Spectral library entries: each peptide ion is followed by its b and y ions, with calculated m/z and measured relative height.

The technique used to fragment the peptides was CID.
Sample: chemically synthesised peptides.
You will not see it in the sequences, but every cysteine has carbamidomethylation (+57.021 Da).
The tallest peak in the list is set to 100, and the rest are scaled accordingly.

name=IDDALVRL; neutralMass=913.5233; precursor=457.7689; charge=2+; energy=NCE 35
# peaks
132.10 [1%] = y1+
229.12 [41%] = b2+
288.20 [38%] = y2+
344.15 [27%] = b3+
387.27 [83%] = y3+
392.22 [61%] = b7++
401.23 [4%] = y7++
415.18 [35%] = b4+
500.36 [56%] = y4+
528.27 [31%] = b5+
571.39 [24%] = y5+
627.33 [15%] = b6+
686.42 [100%] = y6+
783.44 [18%] = b7+
801.45 [25%] = y7+

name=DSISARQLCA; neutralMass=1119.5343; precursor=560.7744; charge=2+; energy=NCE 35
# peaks
250.09 [29%] = y2+
316.15 [4%] = b3+
363.17 [4%] = y3+
403.18 [4%] = b4+
436.24 [3%] = b8++
459.74 [16%] = y8++
474.22 [2%] = b5+
491.23 [4%] = y4+
503.26 [6%] = y9++
516.25 [100%] = b9++
630.32 [6%] = b6+
647.33 [11%] = y5+
718.37 [10%] = y6+
758.38 [8%] = b7+
805.40 [35%] = y7+
871.46 [73%] = b8+
918.48 [3%] = y8+

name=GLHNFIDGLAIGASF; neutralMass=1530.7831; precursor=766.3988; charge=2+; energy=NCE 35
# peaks
253.12 [12%] = y2+
308.17 [1%] = b3+
324.16 [6%] = y3+
381.18 [14%] = y4+
422.21 [2%] = b4+
427.71 [1%] = b8++
484.25 [1%] = b9++
494.26 [26%] = y5+
519.77 [5%] = b10++
565.30 [26%] = y6+
569.28 [13%] = b5+
576.31 [8%] = b11++
604.82 [16%] = b12++
640.34 [28%] = b13++
678.38 [4%] = y7+
681.35 [7%] = y13++
682.37 [20%] = b6+
683.86 [60%] = b14++
735.40 [15%] = y8+
737.89 [28%] = y14++
797.39 [17%] = b7+
850.43 [12%] = y9+
854.42 [2%] = b8+
963.51 [3%] = y10+
967.50 [53%] = b9+
1038.54 [55%] = b10+
1110.58 [4%] = y11+
1151.62 [100%] = b11+
1208.64 [11%] = b12+
1279.68 [24%] = b13+
1366.71 [1%] = b14+

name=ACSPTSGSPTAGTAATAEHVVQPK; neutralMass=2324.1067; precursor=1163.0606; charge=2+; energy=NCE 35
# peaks
372.22 [5%] = y3+
471.29 [8%] = y4+
517.21 [3%] = b5+
570.36 [9%] = y5+
604.24 [3%] = b6+
661.26 [2%] = b7+
707.42 [16%] = y6+
740.89 [2%] = y15++
748.29 [10%] = b8+
789.42 [8%] = y16++
832.93 [3%] = y17++
836.46 [14%] = y7+
861.44 [4%] = y18++
904.96 [8%] = y19++
907.50 [16%] = y8+
927.92 [1%] = b20++
946.39 [6%] = b10+
955.48 [5%] = y20++
977.45 [4%] = b21++
1004.01 [66%] = y21++
1008.55 [28%] = y9+
1017.43 [9%] = b11+
1041.48 [11%] = b22++
1047.53 [41%] = y22++
1074.45 [2%] = b12+
1079.58 [26%] = y10+
1090.01 [4%] = b23++
1127.54 [7%] = y23++
1150.62 [19%] = y11+
1175.50 [2%] = b13+
1246.54 [4%] = b14+
1251.67 [14%] = y12+
1308.69 [55%] = y13+
1317.57 [5%] = b15+
1379.73 [21%] = y14+
1418.62 [3%] = b16+
1480.78 [5%] = y15+
1489.66 [2%] = b17+
1577.83 [100%] = y16+
1618.70 [7%] = b18+
1664.86 [13%] = y17+
1721.88 [15%] = y18+
1755.76 [9%] = b19+
1808.91 [6%] = y19+
1854.83 [10%] = b20+
1909.96 [2%] = y20+
1953.90 [21%] = b21+

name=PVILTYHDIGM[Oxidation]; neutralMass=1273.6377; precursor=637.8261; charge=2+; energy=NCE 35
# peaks
197.13 [26%] = b2+
223.07 [24%] = y2+
310.21 [46%] = b3+
336.16 [6%] = y3+
376.16 [2%] = y6++
423.30 [23%] = b4+
426.68 [2%] = y7++
451.19 [11%] = y4+
470.25 [13%] = b8++
483.22 [1%] = y8++
524.34 [26%] = b5+
526.79 [18%] = b9++
539.77 [13%] = y9++
555.30 [15%] = b10++
588.24 [44%] = y5+
589.30 [12%] = y10++
687.41 [10%] = b6+
751.31 [49%] = y6+
824.47 [16%] = b7+
852.36 [100%] = y7+
939.49 [20%] = b8+
965.44 [79%] = y8+
1052.58 [95%] = b9+
1078.52 [96%] = y9+
1109.60 [30%] = b10+
1177.59 [5%] = y10+

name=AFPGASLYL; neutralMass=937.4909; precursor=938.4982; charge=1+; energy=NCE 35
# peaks
295.17 [1%] = y2+
373.19 [1%] = b4+
408.25 [2%] = y3+
444.22 [2%] = b5+
495.28 [1%] = y4+
531.26 [3%] = b6+
623.34 [1%] = y6+
644.34 [26%] = b7+
720.39 [100%] = y7+
807.40 [40%] = b8+

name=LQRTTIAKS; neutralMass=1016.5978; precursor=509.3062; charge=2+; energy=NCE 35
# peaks
234.14 [6%] = y2+
305.18 [4%] = y3+
392.74 [1%] = b7++
398.25 [3%] = b3+
418.27 [1%] = y4+
452.76 [2%] = y8++
456.78 [29%] = b8++
499.30 [3%] = b4+
600.35 [4%] = b5+
713.43 [36%] = b6+
776.46 [3%] = y7+
784.47 [100%] = b7+
912.56 [1%] = b8+

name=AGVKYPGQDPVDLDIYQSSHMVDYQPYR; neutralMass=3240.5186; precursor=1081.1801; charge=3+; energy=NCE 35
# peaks
356.23 [2%] = b4+
435.24 [4%] = y3+
519.29 [15%] = b5+
563.29 [2%] = y4+
673.37 [1%] = b7+
691.81 [1%] = y11++
726.36 [23%] = y5+
728.36 [3%] = b14++
755.84 [1%] = y12++
801.43 [3%] = b8+
837.37 [2%] = y13++
841.38 [7%] = y6+
866.43 [1%] = b16++
893.91 [5%] = y14++
916.45 [7%] = b9+
930.46 [2%] = b17++
940.45 [6%] = y7+
951.43 [2%] = y15++
1007.97 [10%] = y16++
1013.51 [2%] = b10+
1017.49 [4%] = b19++
1065.48 [3%] = y17++
1071.49 [7%] = y8+
1151.54 [2%] = b21++
1163.54 [38%] = y19++
1201.08 [5%] = b22++
1208.55 [4%] = y9+
1221.06 [3%] = y20++
1227.60 [6%] = b12+
1258.59 [20%] = b23++
1285.09 [2%] = y21++
1295.58 [3%] = y10+
1313.60 [5%] = y22++
1340.12 [2%] = b24++
1340.68 [4%] = b13+
1362.12 [100%] = y23++
1382.62 [5%] = y11+
1404.15 [8%] = b25++
1443.66 [24%] = y24++
1455.71 [3%] = b14+
1507.70 [4%] = y25++
1510.67 [2%] = y12+
1534.21 [3%] = b27++
1673.74 [3%] = y13+
1786.82 [2%] = y14+
1901.85 [1%] = y15+

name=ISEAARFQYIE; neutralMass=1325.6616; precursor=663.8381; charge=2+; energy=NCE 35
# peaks
261.14 [14%] = y2+
401.20 [2%] = b4+
424.21 [13%] = y3+
452.24 [2%] = b8++
472.24 [2%] = b5+
533.77 [100%] = b9++
552.27 [6%] = y4+
563.78 [4%] = y9++
590.31 [92%] = b10++
607.30 [2%] = y10++
628.34 [14%] = b6+
699.33 [5%] = y5+
775.41 [8%] = b7+
855.44 [7%] = y6+
903.47 [38%] = b8+
926.47 [6%] = y7+
997.51 [5%] = y8+
1066.53 [52%] = b9+
1126.55 [3%] = y9+
1179.62 [11%] = b10+
1213.58 [2%] = y10+

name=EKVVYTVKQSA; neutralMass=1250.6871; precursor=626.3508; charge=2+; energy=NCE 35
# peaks
258.14 [17%] = b2+
266.66 [6%] = y5++
305.15 [8%] = y3+
317.18 [3%] = y6++
357.21 [42%] = b3+
410.23 [25%] = b7++
433.24 [44%] = y4+
448.25 [6%] = y8++
456.28 [31%] = b4+
474.28 [8%] = b8++
497.78 [8%] = y9++
532.31 [44%] = y5+
538.31 [19%] = b9++
561.83 [28%] = y10++
581.83 [83%] = b10++
619.34 [8%] = b5+
633.36 [31%] = y6+
720.39 [11%] = b6+
796.42 [100%] = y7+
819.46 [28%] = b7+
895.49 [81%] = y8+
947.56 [19%] = b8+
994.56 [64%] = y9+
1075.61 [8%] = b9+

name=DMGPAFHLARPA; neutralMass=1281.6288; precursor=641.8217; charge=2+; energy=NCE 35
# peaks
187.11 [7%] = y2+
247.07 [3%] = b2+
304.10 [2%] = b3+
332.70 [4%] = y6++
343.21 [19%] = y3+
401.15 [2%] = b4+
406.23 [8%] = y7++
414.25 [39%] = y4+
435.20 [2%] = b8++
441.75 [7%] = y8++
470.72 [6%] = b9++
472.19 [9%] = b5+
490.28 [61%] = y9++
518.79 [78%] = y10++
527.33 [57%] = y5+
548.77 [53%] = b10++
584.31 [92%] = y11++
597.30 [100%] = b11++
619.25 [31%] = b6+
664.39 [62%] = y6+
756.31 [17%] = b7+
811.46 [29%] = y7+
869.40 [22%] = b8+
882.49 [7%] = y8+
940.43 [17%] = b9+
979.55 [13%] = y9+
1036.57 [11%] = y10+
1096.54 [21%] = b10+